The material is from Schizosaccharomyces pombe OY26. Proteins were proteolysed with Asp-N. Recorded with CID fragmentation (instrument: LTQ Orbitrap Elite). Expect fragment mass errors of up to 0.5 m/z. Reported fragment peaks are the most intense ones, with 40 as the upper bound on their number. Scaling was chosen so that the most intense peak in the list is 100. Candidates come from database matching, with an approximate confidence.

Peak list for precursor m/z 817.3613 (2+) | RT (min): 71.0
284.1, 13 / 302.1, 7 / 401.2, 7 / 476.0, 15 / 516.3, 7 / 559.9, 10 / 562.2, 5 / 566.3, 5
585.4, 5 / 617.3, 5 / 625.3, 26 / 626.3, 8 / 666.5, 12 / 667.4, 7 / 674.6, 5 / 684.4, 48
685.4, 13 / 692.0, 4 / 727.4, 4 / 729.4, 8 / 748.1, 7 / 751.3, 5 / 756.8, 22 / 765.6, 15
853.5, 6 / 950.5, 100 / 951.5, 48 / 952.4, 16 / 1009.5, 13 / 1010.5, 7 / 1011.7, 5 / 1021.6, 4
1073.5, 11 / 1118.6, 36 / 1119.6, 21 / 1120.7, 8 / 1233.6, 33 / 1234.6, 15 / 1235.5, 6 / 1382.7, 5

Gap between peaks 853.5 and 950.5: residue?
The residue mass of proline (P) is 97.1, which matches the gap of 97.0.

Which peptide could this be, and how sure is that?
DSVVDPAPPMPDHEQ, confident

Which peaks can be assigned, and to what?
284.1: b3-H2O; 302.1: b3; 401.2: b4; 476.0: y8^2; 516.3: b5; 559.9: y10^2; 585.4: a6; 617.3: y11^2; 625.3: y5; 626.3: y5 isotope; 684.4: b7; 685.4: b7 isotope; 853.5: y7; 950.5: y8; 951.5: y8 isotope; 1009.5: b10; 1010.5: b10 isotope; 1021.6: y9; 1118.6: y10; 1119.6: y10 isotope; 1233.6: y11; 1234.6: y11 isotope